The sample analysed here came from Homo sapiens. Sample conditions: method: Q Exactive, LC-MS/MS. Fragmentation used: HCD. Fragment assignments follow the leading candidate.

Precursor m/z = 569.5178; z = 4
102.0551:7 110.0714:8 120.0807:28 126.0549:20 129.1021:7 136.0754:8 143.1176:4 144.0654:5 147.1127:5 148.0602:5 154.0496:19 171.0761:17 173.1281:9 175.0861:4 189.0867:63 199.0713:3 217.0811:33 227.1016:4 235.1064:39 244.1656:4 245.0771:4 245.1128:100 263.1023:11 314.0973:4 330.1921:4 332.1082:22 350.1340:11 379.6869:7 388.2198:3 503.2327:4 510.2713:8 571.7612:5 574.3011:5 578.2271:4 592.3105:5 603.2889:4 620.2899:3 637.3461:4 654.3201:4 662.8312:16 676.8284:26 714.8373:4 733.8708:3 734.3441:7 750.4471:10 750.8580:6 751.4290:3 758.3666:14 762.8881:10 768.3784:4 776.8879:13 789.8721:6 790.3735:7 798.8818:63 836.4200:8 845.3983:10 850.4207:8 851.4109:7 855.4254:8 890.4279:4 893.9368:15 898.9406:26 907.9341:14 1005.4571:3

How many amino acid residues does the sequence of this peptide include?
A total of 19 residues.

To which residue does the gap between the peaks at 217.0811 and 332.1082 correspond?
The step is 115.0271; aspartate (D) has residue mass 115.0269 and matches it.

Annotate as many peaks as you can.
102.06 = E immonium | 110.07 = H immonium | 120.08 = F immonium | 136.08 = Y immonium | 148.06 = y1 | 189.09 = a2 | 199.07 = b2-H2O | 217.08 = b2 | 227.10 = y2-H2O | 235.11 = FS internal | 245.08 = ED internal | 245.11 = y2 | 263.10 = DF internal | 314.10 = b3-H2O | 332.11 = b3 | 350.13 = DFS internal | 510.27 = y8++ | 574.30 = y5-H2O | 578.23 = PAYMD internal | 592.31 = y5 | 714.84 = y11++ | 789.87 = y13-H2O++ | 790.37 = y13-NH3++ | 798.88 = y13++ | 855.43 = y14++ | 890.43 = y15-NH3++ | 898.94 = y15++

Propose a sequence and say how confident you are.
SEDFSLPAYMDRRDHPLPE, almost certain

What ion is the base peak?
The ion observed at m/z 245.1128 is y2. It represents the last 2 residues (PE), charge 1+.

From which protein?
Cytochrome c oxidase subunit 4 isoform 1, mitochondrial (COX4I1, P13073), residues 30 to 48.